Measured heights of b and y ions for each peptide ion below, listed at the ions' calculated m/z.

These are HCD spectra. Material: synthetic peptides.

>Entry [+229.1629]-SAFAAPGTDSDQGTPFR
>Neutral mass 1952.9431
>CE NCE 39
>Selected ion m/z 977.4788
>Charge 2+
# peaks
[175.12, 160] <y(1)>
[317.20, 390] <b(1)>
[388.24, 519] <b(2)>
[419.24, 190] <y(3)>
[520.29, 40] <y(4)>
[535.31, 799] <b(3)>
[577.31, 80] <y(5)>
[606.34, 999] <b(4)>
[639.29, 20] <y(12)++>
[677.38, 669] <b(5)>
[705.37, 829] <y(6)>
[820.39, 30] <y(7)>
[907.43, 420] <y(8)>
[932.50, 20] <b(8)>
[1022.45, 30] <y(9)>
[1047.53, 50] <b(9)>
[1123.50, 20] <y(10)>
[1180.52, 50] <y(11)>
[1249.59, 80] <b(11)>
[1277.58, 450] <y(12)>
[1348.61, 140] <y(13)>
[1377.65, 20] <b(12)>
[1419.65, 110] <y(14)>
[1566.72, 40] <y(15)>
[1637.76, 20] <y(16)>
END

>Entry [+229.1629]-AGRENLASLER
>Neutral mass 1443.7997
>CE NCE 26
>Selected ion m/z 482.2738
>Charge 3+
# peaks
[175.12, 260] <y(1)>
[257.67, 30] <b(3)++>
[304.16, 30] <y(2)>
[322.19, 30] <b(4)++>
[379.21, 30] <b(5)++>
[417.25, 40] <y(3)>
[435.75, 50] <b(6)++>
[471.27, 60] <b(7)++>
[504.28, 180] <y(4)>
[514.79, 120] <b(8)++>
[571.33, 270] <b(9)++>
[575.31, 180] <y(5)>
[635.85, 999] <b(10)++>
[688.40, 50] <y(6)>
[802.44, 40] <y(7)>
[931.48, 40] <y(8)>
END

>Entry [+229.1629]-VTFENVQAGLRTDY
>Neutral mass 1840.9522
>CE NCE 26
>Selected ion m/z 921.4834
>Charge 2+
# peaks
[182.08, 10] <y(1)>
[329.24, 310] <b(1)>
[398.16, 10] <y(3)>
[430.29, 100] <b(2)>
[554.26, 40] <y(4)>
[577.35, 60] <b(3)>
[706.40, 130] <b(4)>
[722.91, 150] <b(11)++>
[724.36, 50] <y(6)>
[773.43, 60] <b(12)++>
[795.40, 60] <y(7)>
[820.44, 70] <b(5)>
[830.95, 999] <b(13)++>
[919.51, 90] <b(6)>
[923.46, 50] <y(8)>
[1022.53, 20] <y(9)>
[1047.57, 80] <b(7)>
[1118.60, 30] <b(8)>
[1136.57, 60] <y(10)>
[1265.61, 30] <y(11)>
[1288.71, 20] <b(10)>
[1513.73, 40] <y(13)>
END

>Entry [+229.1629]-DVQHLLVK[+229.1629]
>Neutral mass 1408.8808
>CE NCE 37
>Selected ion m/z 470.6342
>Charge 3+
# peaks
[345.20, 130] <b(1)>
[355.20, 360] <b(4)++>
[376.28, 350] <y(1)>
[411.74, 60] <b(5)++>
[444.27, 220] <b(2)>
[475.34, 410] <y(2)>
[572.32, 999] <b(3)>
[588.43, 450] <y(3)>
[701.51, 120] <y(4)>
[709.38, 140] <b(4)>
END